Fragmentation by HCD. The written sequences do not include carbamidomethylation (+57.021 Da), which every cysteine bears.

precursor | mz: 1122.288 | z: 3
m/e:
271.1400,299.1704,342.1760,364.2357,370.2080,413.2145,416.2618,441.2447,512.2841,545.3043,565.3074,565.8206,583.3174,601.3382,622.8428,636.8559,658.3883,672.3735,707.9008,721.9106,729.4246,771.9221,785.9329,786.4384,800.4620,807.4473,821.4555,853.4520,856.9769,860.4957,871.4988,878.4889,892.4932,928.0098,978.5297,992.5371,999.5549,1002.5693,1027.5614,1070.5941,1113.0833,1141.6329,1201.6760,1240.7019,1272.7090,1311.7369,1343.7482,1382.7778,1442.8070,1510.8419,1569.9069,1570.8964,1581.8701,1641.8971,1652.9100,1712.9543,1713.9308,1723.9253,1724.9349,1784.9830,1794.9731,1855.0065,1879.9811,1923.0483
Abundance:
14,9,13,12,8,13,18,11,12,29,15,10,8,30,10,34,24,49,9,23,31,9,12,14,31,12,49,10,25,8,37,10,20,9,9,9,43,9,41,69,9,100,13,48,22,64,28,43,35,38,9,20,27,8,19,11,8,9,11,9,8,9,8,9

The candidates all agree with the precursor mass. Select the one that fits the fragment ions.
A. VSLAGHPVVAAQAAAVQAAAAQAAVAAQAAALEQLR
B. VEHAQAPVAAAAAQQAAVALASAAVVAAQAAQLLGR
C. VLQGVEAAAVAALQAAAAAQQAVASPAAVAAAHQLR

Answer: A

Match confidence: very high, 99%
Fragment matches:
mz,ion
271.1400,internal AAQ
299.1704,internal AVQ
342.1760,internal AAQA
370.2080,internal VAAQ
416.2618,y3
545.3043,y4
565.3074,b6
565.8206,b12++
601.3382,b13++
636.8559,b14++
658.3883,y5
672.3735,b15++
721.9106,b16++
729.4246,y6
785.9329,b17++
786.4384,b17++ isotope
800.4620,y7
821.4555,b18++
856.9769,b19++
860.4957,b9
871.4988,y8
892.4932,b20++
928.0098,b21++
999.5549,y9
1002.5693,b11
1027.5614,b23++
1070.5941,y10
1141.6329,y11
1201.6760,b13
1240.7019,y12
1272.7090,b14
1311.7369,y13
1343.7482,b15
1382.7778,y14
1442.8070,b16
1510.8419,y15
1581.8701,y16
1641.8971,b18
1652.9100,y17
1712.9543,b19
1723.9253,y18
1724.9349,y18 isotope
1794.9731,y19
1855.0065,b21
1923.0483,y20